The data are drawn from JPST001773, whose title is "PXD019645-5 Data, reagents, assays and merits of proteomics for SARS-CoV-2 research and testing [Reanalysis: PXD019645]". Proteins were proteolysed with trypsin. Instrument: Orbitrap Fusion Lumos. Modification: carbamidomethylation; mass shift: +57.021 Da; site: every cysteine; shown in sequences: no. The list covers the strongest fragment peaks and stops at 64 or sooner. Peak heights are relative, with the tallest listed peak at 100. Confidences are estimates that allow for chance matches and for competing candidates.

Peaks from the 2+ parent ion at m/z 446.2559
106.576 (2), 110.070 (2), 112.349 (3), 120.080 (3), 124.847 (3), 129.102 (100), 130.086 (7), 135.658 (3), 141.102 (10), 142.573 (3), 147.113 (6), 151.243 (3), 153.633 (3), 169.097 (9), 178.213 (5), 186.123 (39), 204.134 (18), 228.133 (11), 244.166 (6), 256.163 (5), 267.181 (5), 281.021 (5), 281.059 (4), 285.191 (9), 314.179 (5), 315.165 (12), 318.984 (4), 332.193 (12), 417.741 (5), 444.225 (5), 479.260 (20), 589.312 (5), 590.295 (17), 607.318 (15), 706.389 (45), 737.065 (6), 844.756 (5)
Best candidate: GKVQFQGK (confident)
Mods: none
Chemical formula: C40H66N12O11
Share of listed intensity explained: 80%
Neutral mass: 890.497 Da
Residues whose order the peaks leave open: none
Identified fragments: 120.08 Imm-F, 129.10 y1-H2O, 130.09 y1-NH3, 147.11 y1, 169.10 b2-NH3, 186.12 b2, 204.13 y2, 228.13 internal-VQ, 267.18 b3-H2O, 285.19 b3, 314.18 y3-H2O, 315.17 y3-NH3, 332.19 y3, 417.74 y7^2, 479.26 y4, 590.30 y5-NH3, 607.32 y5, 706.39 y6